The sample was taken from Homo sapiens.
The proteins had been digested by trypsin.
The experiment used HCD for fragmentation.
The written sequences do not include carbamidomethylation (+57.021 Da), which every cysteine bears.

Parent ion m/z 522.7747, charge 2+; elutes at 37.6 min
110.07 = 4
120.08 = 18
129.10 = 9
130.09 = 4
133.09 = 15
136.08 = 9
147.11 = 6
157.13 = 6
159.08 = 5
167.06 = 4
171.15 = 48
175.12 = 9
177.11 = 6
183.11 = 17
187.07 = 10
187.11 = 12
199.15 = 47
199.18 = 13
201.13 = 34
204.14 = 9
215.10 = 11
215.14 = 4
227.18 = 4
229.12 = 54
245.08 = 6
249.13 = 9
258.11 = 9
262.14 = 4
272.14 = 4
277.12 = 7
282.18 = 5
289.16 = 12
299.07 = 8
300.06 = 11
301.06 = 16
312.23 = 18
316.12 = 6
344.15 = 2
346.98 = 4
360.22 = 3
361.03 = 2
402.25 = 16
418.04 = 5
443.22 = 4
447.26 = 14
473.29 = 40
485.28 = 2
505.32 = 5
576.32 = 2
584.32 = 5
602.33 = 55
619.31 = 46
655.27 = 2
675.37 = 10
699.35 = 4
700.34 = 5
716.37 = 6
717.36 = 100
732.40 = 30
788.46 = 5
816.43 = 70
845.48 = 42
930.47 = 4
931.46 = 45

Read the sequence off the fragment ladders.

Precursor neutral mass is 1043.535 Da (m/z 522.7747, charge state 2+).

y ions: C-terminus first, starting mass water plus a proton (19.018):
y1 175.12: +156.10 = R
y2 289.16: +114.04 = N
y3 402.25: +113.09 = L/I
y4 473.29: +71.04 = A
y5 602.33: +129.04 = tentatively E
y6 717.36: +115.03 = D
y7 816.43: +99.07 = V
y8 931.46: +115.03 = D
Subtract the last y ion from the whole peptide (MH+): 113.08 = L/I

Series: b; read from: N-terminus; start: a proton (1.007):
b2 229.12: +228.11 = perhaps D + L/I, or E + V, or M + P (order unknown)
b4 443.22: +214.10 = perhaps D + V (order unknown)

Reading, N- to C-terminus: LDVD[129.04]ALNR (unresolved stretches are given as masses). Mass does not tell L from I, so L stands for either.

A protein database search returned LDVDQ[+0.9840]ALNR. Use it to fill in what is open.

Q[+0.9840] accounts for the 129.04 gap (calc. 129.043).
The peptide's calculated mass is 1043.525 Da.

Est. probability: 99%
Interpreted peaks:
y1 175.12
int DV-28 187.11
a2 201.13
int DV 215.10
b2 229.12
int DQ[+0.9840] 245.08
y2-17 272.14
y2 289.16
int DQ[+0.9840]A 316.12
int VDQ[+0.9840] 344.15
y3 402.25
b4 443.22
y4 473.29
y5 602.33
y6-17 700.34
y6 717.36
y7 816.43
y8 931.46